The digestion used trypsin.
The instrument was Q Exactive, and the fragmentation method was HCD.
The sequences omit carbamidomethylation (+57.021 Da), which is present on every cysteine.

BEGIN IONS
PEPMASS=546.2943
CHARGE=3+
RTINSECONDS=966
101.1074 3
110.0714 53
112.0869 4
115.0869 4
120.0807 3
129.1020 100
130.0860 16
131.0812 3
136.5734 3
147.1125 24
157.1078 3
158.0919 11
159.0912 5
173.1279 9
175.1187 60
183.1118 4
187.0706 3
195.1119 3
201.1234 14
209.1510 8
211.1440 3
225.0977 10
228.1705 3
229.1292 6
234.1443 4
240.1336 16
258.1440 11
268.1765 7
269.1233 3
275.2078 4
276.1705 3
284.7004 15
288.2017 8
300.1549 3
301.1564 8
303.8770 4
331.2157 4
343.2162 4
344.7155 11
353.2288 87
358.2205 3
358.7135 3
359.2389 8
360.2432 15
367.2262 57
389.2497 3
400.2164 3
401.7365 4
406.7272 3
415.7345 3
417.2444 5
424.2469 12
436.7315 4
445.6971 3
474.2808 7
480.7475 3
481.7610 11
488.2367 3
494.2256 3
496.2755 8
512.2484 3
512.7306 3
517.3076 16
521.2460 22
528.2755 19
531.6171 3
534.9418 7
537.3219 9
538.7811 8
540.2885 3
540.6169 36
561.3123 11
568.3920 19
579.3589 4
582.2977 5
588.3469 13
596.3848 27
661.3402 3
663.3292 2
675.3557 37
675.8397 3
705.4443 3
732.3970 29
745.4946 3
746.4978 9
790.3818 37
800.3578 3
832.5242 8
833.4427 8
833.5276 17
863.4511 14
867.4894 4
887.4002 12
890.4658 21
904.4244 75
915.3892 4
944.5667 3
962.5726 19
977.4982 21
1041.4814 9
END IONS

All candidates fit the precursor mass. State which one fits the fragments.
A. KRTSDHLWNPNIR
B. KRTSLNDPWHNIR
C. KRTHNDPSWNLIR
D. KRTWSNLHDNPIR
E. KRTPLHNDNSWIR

E - KRTPLHNDNSWIR. Number of matched b and y ions: 3 for A, 2 for B, 2 for C, 2 for D and 15 for E.

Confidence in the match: 0.99
Marked peaks: 101.1074 is a1; 110.0714 is imm H; 112.0869 is imm R-NH3; 157.1078 is y1-H2O; 158.0919 is y1-NH3; 159.0912 is imm W; 175.1187 is y1; 211.1440 is int. PL; 229.1292 is y3-NH3²⁺; 268.1765 is b2-NH3; 288.2017 is y2; 358.2205 is b6-H2O²⁺; 358.7135 is b6-NH3²⁺; 367.2262 is b6²⁺; 415.7345 is b7-NH3²⁺; 424.2469 is b7²⁺; 474.2808 is y3; 481.7610 is b8²⁺; 512.7306 is y8-NH3²⁺; 521.2460 is y8²⁺; 538.7811 is b9²⁺; 540.2885 is prec-H2O³⁺; 540.6169 is prec-NH3³⁺; 561.3123 is y4; 568.3920 is a5; 579.3589 is b5-NH3; 582.2977 is b10²⁺; 596.3848 is b5; 675.3557 is y5; 790.3818 is y6; 887.4002 is y7-NH3; 904.4244 is y7; 1041.4814 is y8